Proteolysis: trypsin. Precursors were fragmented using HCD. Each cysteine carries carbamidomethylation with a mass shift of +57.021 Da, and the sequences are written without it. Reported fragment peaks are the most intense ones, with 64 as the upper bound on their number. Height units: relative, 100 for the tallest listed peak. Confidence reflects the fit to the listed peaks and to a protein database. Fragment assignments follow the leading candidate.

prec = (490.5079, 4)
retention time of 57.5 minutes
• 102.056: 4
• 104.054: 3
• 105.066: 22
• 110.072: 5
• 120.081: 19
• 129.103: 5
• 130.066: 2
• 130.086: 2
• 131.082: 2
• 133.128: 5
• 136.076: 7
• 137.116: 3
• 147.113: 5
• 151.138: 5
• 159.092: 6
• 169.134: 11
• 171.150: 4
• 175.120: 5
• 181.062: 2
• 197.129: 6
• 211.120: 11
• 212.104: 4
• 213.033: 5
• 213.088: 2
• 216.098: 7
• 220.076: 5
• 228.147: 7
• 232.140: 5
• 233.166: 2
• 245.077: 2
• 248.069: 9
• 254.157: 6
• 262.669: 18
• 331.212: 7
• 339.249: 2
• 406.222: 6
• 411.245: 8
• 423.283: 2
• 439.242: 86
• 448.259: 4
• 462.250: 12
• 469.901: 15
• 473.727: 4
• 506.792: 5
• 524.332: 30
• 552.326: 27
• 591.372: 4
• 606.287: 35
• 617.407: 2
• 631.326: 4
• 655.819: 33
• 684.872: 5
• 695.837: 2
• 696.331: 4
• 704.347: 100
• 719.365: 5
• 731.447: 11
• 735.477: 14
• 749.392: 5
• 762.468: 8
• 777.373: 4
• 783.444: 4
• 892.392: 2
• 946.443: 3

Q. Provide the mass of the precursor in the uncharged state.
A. 1958.002 Da; that is (m/z − 1.00728) times 4.

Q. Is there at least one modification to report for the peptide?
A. Nope.

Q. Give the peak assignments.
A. imm. E (102.056); imm. M (104.054); imm. Y (136.076); imm. W (159.092); int. PV-CO (169.134); y1 (175.120); int. PV (197.129); b2-NH3 (211.120); int. PN (212.104); b2 (228.147); y2 (232.140); y3 (331.212); a4 (411.245); b4 (439.242); y4 (462.250); y11^3 (469.901); a5 (524.332); b5 (552.326); y9^2 (606.287); int. PVYRD (631.326); y10^2 (655.819); b11^2 (684.872); y11-NH3^2 (695.837); y11^2 (704.347); b12^2 (749.392); y6 (777.373); y7 (892.392)

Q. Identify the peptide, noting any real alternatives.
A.
- ARPNIPVYRDWEMVGR, 99%

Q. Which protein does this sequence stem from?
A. N-acetylgalactosamine-6-sulfatase (GALNS, P34059), residues 174 to 189.

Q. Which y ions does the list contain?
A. y1, y2, y3, y4, y6, y7, y9, y10 and y11.

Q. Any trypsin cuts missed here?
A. The sequence shows 1: after R9.

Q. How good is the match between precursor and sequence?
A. The calculated m/z comes out at 490.5059, for an error of +4.1 ppm.